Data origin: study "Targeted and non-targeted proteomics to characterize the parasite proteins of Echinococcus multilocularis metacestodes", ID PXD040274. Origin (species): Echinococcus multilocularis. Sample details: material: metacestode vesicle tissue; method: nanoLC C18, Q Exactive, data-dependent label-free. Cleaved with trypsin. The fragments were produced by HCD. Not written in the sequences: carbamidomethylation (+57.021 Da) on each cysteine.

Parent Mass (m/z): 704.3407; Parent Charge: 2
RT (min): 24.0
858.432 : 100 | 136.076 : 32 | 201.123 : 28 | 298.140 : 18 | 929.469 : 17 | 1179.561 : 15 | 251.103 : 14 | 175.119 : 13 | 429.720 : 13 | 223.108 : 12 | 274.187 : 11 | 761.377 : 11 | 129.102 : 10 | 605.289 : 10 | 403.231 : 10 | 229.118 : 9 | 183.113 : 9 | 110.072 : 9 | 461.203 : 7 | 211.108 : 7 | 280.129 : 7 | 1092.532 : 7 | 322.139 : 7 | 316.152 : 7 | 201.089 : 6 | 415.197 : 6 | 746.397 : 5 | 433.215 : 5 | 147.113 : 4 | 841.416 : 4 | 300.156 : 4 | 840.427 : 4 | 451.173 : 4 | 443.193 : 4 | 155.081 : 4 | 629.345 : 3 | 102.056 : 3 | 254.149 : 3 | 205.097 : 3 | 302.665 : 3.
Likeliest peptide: EVSYAPGVSDEVR
Conf.: very strong
Alternative assignments: none
PTMs: none; Monoisotopic mass: 1406.6678 Da; Matched intensity: 81%; Protein's organism: Echinococcus multilocularis; Measured neutral mass: 1406.667 Da; Order not fixed by the main ion series: E1-V2, G7-V8, S9-D10
Annotated peaks: 175.12 = y1 | 274.19 = y2 | 403.23 = y3 | 605.29 = y5 | 761.38 = y7 | 858.43 = y8 | 429.72 = y8++ | 929.47 = y9 | 1092.53 = y10 | 1179.56 = y11 | 229.12 = b2 | 316.15 = b3 | 840.43 = y8-H2O | 211.11 = b2-H2O | 298.14 = b3-H2O | 461.20 = b4-H2O | 102.06 = a1 | 201.12 = a2 | 155.08 = internal-PG | 223.11 = internal-SY-CO | 251.10 = internal-SY | 254.15 = internal-PGV | 322.14 = internal-SYA | 136.08 = Imm-Y